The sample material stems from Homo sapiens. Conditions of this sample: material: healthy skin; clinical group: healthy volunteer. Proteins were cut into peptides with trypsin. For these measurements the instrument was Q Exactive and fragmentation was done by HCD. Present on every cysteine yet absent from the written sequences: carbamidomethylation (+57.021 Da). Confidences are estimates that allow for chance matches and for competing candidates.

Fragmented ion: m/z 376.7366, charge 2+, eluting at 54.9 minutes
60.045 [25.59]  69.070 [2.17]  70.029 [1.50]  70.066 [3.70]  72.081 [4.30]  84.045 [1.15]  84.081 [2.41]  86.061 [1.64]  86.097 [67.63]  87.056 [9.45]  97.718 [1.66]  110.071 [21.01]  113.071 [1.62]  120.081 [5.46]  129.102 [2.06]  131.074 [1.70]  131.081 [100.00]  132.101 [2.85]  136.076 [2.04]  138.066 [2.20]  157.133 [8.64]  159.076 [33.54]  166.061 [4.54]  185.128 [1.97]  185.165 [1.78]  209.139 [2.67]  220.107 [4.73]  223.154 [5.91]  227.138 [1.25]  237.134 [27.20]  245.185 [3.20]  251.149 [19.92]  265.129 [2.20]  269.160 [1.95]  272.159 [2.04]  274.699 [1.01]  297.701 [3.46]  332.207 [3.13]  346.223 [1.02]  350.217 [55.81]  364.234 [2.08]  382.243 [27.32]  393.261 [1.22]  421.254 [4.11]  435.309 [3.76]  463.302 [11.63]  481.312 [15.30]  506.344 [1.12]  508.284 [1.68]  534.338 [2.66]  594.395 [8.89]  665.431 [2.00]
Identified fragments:
* 132.101 = y1 +I
* 245.185 = y2 +L
* 382.243 = y3 +H
* 481.312 = y4 +V
* 594.395 = y5 +I
* 297.701 = y5 2+
* 665.431 = y6 +A
* 159.076 = b2 +SA
* 272.159 = b3 +I
* 508.284 = b5 +VH
* 364.234 = y3-H2O
* 463.302 = y4-H2O
* 60.045 = a1
* 131.081 = a2
* 157.133 = internal AI-CO
* 185.128 = internal AI
* 209.139 = internal VH-CO
* 223.154 = internal HL-CO
* 237.134 = internal VH
* 251.149 = internal HL
* 350.217 = internal IVH
* 421.254 = internal AIVH
* 72.081 = immonium V
* 86.097 = immonium L/I
* 110.071 = immonium H
Candidates, best first:
1. SAIVHLI | 99%
PTMs: none; Precursor error: -0.8 ppm; Cleavages seen: 6 of 6; Observed mass: 751.459 Da